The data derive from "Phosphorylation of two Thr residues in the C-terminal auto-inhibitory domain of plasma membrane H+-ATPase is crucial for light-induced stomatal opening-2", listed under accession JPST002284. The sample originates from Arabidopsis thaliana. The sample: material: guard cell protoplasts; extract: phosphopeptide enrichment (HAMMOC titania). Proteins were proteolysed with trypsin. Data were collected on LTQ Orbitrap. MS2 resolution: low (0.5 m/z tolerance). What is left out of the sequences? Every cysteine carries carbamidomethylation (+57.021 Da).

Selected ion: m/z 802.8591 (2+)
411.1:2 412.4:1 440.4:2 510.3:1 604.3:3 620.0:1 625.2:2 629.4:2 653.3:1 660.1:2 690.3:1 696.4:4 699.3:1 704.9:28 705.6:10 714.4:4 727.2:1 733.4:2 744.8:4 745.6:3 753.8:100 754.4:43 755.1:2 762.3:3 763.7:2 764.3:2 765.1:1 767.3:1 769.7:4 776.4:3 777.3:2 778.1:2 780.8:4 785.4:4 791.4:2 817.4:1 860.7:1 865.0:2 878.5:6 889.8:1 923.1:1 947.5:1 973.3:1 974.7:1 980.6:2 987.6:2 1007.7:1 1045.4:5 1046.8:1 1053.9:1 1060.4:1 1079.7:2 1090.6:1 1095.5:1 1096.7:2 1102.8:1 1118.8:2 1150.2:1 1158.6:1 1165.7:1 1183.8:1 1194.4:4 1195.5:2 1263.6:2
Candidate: GIEFLS[Phospho]PRDVS[Phospho]PK
P(correct): 99%
Elemental formula: C65H107N17O26P2
Matched intensity: 43%
Bonds covered: 4 of 12
Order not fixed by the main ion series: G1-L5, P7-R8, D9-V10, S11-K13
Annotation:
- 753.8: precursor-H3PO4++
- 878.5: y7
- 1045.4: y8
- 1194.4: b10
- 604.3: y10-H3PO4++
- 629.4: b6-H3PO4
- 980.6: b8
- 411.1: y3
- 1263.6: b11-H3PO4
- 1195.5: b10 isotope
- 947.5: y8-H3PO4